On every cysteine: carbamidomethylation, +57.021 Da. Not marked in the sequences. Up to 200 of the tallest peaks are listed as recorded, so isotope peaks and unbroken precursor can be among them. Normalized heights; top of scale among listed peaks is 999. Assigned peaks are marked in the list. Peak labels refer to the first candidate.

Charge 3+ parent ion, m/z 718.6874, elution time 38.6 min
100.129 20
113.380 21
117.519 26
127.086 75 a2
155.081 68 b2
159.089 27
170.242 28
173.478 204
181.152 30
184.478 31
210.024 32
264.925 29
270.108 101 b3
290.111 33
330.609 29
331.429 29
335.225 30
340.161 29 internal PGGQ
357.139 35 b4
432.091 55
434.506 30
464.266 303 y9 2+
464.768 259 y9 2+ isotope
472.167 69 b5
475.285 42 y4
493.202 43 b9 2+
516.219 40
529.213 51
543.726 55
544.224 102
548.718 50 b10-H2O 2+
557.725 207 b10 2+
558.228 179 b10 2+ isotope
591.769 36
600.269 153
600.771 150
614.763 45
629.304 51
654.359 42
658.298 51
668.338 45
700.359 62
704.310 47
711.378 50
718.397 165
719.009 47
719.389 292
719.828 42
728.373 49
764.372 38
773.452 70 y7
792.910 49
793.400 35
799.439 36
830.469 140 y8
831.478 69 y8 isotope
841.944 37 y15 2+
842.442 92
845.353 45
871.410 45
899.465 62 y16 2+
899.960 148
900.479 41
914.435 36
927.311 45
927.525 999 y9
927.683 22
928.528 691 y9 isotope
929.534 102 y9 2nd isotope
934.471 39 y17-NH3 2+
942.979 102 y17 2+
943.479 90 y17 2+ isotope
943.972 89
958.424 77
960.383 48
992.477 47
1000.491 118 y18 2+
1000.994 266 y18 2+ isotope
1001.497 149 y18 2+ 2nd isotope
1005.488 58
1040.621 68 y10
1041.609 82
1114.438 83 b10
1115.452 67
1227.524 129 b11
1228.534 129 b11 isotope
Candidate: GPDSDVYNHEIPGGQLTNLK, confident, 99%
PTMs: none | Precursor mass error: +0.7 ppm | Explained intensity: 59% | Precursor neutral mass: 2153.040 Da | Stretches of unproven order: G1-P2, V6-H9, G14-L16, T17-K20

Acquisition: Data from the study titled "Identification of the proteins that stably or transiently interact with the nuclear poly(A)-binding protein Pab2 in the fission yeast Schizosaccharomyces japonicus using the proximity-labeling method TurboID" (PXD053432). Organism: Schizosaccharomyces japonicus. The sample: material: vegetative cells; genotype: Pab2-TurboID fusion; treatment: bait: Pab2-TurboID proximity labeling; extract: streptavidin enrichment of biotinylated proteins. The peptides come from proteins digested with trypsin. These are HCD spectra acquired on Orbitrap Fusion.